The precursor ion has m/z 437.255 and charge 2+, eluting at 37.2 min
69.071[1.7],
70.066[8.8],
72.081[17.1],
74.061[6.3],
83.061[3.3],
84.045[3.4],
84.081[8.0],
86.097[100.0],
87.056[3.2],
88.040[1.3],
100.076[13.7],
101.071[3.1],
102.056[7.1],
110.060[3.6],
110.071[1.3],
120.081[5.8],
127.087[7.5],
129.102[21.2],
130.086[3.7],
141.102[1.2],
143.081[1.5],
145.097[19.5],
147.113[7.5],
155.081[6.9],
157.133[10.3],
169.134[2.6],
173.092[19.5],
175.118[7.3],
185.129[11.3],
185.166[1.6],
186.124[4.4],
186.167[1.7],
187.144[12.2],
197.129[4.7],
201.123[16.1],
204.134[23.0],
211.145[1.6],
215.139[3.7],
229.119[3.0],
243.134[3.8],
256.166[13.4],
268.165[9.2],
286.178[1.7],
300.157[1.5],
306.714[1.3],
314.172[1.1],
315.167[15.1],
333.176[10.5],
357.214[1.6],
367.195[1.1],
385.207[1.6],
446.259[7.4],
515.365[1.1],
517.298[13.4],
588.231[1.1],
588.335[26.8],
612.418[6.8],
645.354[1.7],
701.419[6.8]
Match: ATIAALEGK
Chance of being right: 99%
Modifications: none; Formula: C38H68N10O13; Calculated monoisotopic mass: 872.4967 Da; Explained intensity: 77%; Species: Dreissena polymorpha; Neutral mass: 872.495 Da
Peak identities:
  74.06 imm. T
  84.05 imm. E-H2O
  84.08 imm. K-NH3
  86.10 imm. L/I
  102.06 imm. E
  129.10 y1-H2O
  130.09 y1-NH3
  143.08 internal-AA
  145.10 a2
  147.11 y1
  155.08 b2-H2O
  157.13 internal-IA-CO
  173.09 b2
  185.13 internal-IA
  186.12 y2-H2O
  187.14 internal-TI-CO
  197.13 internal-TI-H2O
  204.13 y2
  215.14 internal-TI
  243.13 internal-LE
  256.17 internal-IAA
  268.17 b3-H2O
  286.18 b3
  300.16 internal-LEG
  314.17 internal-ALE
  315.17 y3-H2O
  333.18 y3
  357.21 b4
  385.21 internal-AALE
  446.26 y4
  517.30 y5
  588.34 y6
  701.42 y7

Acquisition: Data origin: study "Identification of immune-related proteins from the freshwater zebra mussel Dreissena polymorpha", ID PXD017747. Material from Dreissena polymorpha was analysed. Digestion enzyme: trypsin. Instrument = Q Exactive HF.